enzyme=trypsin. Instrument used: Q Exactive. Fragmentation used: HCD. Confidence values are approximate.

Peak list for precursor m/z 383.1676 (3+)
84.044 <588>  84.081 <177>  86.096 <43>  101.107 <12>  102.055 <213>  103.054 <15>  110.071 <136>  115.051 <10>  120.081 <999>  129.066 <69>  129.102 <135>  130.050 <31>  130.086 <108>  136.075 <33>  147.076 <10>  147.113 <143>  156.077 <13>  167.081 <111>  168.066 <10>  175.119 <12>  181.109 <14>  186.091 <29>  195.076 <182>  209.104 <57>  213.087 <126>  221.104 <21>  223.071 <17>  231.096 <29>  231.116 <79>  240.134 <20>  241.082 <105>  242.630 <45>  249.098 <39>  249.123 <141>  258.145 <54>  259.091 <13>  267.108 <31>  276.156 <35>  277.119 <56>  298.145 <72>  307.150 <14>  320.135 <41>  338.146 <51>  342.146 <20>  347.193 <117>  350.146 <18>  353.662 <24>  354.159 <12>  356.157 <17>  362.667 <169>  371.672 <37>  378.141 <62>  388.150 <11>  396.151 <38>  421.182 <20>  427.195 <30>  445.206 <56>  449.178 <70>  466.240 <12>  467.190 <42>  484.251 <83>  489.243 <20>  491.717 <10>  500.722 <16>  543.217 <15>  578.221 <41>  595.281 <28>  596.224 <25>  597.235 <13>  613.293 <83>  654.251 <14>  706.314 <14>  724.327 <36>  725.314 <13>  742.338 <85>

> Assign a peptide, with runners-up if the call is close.
- EEFEEHAEK (99%)

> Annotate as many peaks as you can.
84.044: imm E-18
84.081: imm K-17
101.107: imm K
102.055: a1
110.071: imm H
120.081: imm F
129.102: y1-18
130.086: y1-17
147.113: y1
181.109: int(HA-28)
209.104: int(HA)
231.096: a2
241.082: b2-18
242.630: y4^2+
249.098: int(EH-18)
249.123: int(EF-28)
258.145: y2-18
259.091: b2
267.108: int(EH)
276.156: y2
277.119: int(EF)
298.145: y5-18^2+
307.150: y5^2+
320.135: int(EHA-18)
338.146: int(EHA)
347.193: y3
362.667: y6-18^2+
371.672: y6^2+
378.141: int(EEH-18)
388.150: b3-18
396.151: int(EEH)
445.206: y7^2+
466.240: y4-18
467.190: int(EEHA)
484.251: y4
500.722: y8-18^2+
543.217: int(FEEH)
595.281: y5-18
613.293: y5
724.327: y6-18
725.314: y6-17
742.338: y6

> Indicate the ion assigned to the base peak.
m/z 120.081 is due to imm F, that is, the immonium ion of phenylalanine.

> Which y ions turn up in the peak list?
y1, y2, y3, y4, y5, y6 and y7.

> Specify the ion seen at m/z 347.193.
m/z 347.193 is due to y3, that is, the last 3 residues (AEK), charge 1+.

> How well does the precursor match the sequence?
Error in ppm: -1.7 (calculated m/z 383.1683).